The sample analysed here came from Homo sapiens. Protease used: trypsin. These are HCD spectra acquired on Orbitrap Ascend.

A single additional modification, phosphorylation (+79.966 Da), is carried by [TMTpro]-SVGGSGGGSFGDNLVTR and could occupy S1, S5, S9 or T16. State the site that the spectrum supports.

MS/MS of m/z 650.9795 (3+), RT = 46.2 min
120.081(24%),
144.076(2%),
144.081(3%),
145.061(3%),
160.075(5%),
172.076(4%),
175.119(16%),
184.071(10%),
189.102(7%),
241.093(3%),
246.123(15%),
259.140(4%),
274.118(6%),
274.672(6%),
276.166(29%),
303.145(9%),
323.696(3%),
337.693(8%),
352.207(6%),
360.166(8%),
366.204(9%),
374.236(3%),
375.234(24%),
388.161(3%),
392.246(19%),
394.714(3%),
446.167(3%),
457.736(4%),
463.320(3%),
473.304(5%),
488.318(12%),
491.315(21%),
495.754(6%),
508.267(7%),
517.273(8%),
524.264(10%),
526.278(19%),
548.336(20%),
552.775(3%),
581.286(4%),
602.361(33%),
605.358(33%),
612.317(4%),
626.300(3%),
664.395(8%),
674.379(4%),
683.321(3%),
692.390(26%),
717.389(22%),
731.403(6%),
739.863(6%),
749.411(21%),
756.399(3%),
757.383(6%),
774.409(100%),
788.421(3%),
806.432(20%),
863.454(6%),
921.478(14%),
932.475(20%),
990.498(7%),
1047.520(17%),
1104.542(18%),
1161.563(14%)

For b5 at 692.390, b6 at 749.411 and b7 at 806.432, S9 gives a match and placement on S5 gives none. It is S9, and not T16, that fits y2 at 276.166, y5 at 602.361 and y7 at 774.409. A modification at S9 accounts for b4 at 605.358, b5 at 692.390 and b6 at 749.411, whereas one at S1 does not. The modification is placed on S9, which gives [TMTpro]-SVGGSGGGS[Phospho]FGDNLVTR.

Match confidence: confident, 99%
Interpreted peaks: 774.409 -> y7 | 605.358 -> b4 | 602.361 -> y5 | 276.166 -> y2 | 692.390 -> b5 | 375.234 -> y3 | 120.081 -> imm F | 717.389 -> y6 | 749.411 -> b6 | 491.315 -> b2 | 806.432 -> b7 | 548.336 -> b3 | 932.475 -> b9-H3PO4 | 392.246 -> b1 | 1104.542 -> y11-H3PO4 | 1047.520 -> y10-H3PO4 | 175.119 -> y1 | 921.478 -> y8 | 1161.563 -> y12-H3PO4 | 488.318 -> y4 | 524.264 -> y10-H3PO4²⁺ | 664.395 -> a5 | 990.498 -> y9-H3PO4 | 863.454 -> b8 | 757.383 -> y7-NH3 | 495.754 -> y9-H3PO4²⁺ | 731.403 -> b6-H2O | 473.304 -> b2-H2O | 581.286 -> y12-H3PO4²⁺ | 674.379 -> b5-H2O | 259.140 -> y2-NH3 | 463.320 -> a2 | 788.421 -> b7-H2O | 756.399 -> y7-H2O | 552.775 -> y11-H3PO4²⁺ | 145.061 -> int. GS